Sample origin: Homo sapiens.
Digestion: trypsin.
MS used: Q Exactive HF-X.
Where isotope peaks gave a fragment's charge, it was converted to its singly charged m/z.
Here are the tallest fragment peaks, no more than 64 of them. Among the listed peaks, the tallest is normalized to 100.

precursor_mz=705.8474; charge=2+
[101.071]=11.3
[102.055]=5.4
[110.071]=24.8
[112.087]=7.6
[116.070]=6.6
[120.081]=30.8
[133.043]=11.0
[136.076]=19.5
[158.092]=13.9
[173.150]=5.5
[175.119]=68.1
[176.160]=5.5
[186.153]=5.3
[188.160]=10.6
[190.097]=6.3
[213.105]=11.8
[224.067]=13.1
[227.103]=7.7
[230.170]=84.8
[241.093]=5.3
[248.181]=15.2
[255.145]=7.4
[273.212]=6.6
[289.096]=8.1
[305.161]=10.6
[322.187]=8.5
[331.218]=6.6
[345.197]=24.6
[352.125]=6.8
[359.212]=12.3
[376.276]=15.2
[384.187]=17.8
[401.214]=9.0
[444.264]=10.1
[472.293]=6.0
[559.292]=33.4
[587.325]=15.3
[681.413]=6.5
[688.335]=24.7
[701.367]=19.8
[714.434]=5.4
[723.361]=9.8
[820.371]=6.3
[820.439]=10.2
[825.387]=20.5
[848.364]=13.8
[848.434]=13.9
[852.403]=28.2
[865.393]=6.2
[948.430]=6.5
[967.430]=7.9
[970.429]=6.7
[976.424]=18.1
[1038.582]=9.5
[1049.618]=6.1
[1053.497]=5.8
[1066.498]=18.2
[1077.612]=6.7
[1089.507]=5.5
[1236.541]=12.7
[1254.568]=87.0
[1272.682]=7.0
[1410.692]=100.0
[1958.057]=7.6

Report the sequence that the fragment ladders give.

At charge 2+, a precursor m/z of 705.8474 gives a neutral mass of 1409.680 Da.

y series | from C-terminus | start H2O + H+ (19.018):
y1 175.119: +156.101 = R
y2 322.187: +147.068 = F
y ion 723.361: +401.174 = a gap (residues unknown)
y ion 852.403: +129.042 = E
y ion 967.430: +115.027 = D
y ion 1066.498: +99.068 = V
Difference between MH+ and the last y ion: 344.19 = D with the terminal +229.16

Stepping through the b ions from the N-terminus, beginning from a proton (1.007):
b1 345.197: +344.190 = D with the terminal +229.16
b2 444.264: +99.067 = V
b3 559.292: +115.028 = D
b4 688.335: +129.043 = E
b5 848.364: +160.029 = C(+57.02)
b6 976.424: +128.060 = Q
b7 1089.507: +113.083 = L/I
Gap from the last b ion to MH+ - H2O: 303.17 = possibly F + R (order not shown)

The matching sequence is (+229.16)-DVDEC(+57.02)QLFR, which has a calculated mass of 1409.681 Da. These steps cannot tell L from I.

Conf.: 99%
Matched peaks:
imm(Q) 101.071
imm(E) 102.055
imm(R-NH3) 112.087
imm(F) 120.081
imm(C(cam)) 133.043
y(1)-NH3 158.092
y(1) 175.119
tag ion 230.170
y(2)-NH3 305.161
y(2) 322.187
b(1) 345.197
b(2) 444.264
b(3) 559.292
b(4) 688.335
y(5) 723.361
a(5) 820.371
b(5) 848.364
y(6) 852.403
a(6) 948.430
y(7) 967.430
b(6) 976.424
y(8) 1066.498
b(7) 1089.507
prec 1410.692